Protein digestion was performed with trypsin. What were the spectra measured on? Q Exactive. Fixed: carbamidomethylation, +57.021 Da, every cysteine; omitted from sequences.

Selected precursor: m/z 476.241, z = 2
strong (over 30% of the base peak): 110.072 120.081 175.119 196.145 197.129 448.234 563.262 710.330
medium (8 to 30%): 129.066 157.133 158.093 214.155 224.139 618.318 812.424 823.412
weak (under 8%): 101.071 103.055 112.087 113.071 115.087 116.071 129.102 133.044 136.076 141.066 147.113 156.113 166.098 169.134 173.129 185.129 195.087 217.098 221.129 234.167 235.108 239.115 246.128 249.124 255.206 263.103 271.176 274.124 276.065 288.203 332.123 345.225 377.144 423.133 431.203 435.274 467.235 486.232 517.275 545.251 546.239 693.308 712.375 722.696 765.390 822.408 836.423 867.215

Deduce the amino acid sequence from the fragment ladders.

Precursor m/z = 476.241, charge = 2+, neutral mass = 950.467 Da.

Take water plus a proton (19.018) as the start and read the y series from the C-terminus:
y1 175.119: +156.101 = R
y2 288.203: +113.084 = L/I
y3 448.234: +160.031 = C(+57.02)
y4 563.262: +115.028 = D
y5 710.330: +147.068 = F
y6 823.412: +113.082 = L/I
From the final y ion to the whole peptide (MH+): 128.06 = Q

The peptide matched here is QIFDCIR; its mass is calculated as 950.464 Da. These steps cannot tell L from I.

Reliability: 0.99
What each peak is: 101.07: a1, 112.09: imm R-NH3, 120.08: imm F, 133.04: imm C(cam), 158.09: y1-NH3, 175.12: y1, 214.16: a2, 224.14: b2-H2O, 235.11: int. FD-CO, 246.13: int. CI-CO, 263.10: int. FD, 271.18: y2-NH3, 274.12: int. CI, 276.07: int. DC, 288.20: y2, 423.13: int. FDC, 431.20: y3-NH3, 448.23: y3, 467.24: precursor-H2O²⁺, 486.23: b4-H2O, 545.25: y4-H2O, 546.24: y4-NH3, 563.26: y4, 693.31: y5-NH3, 710.33: y5, 823.41: y6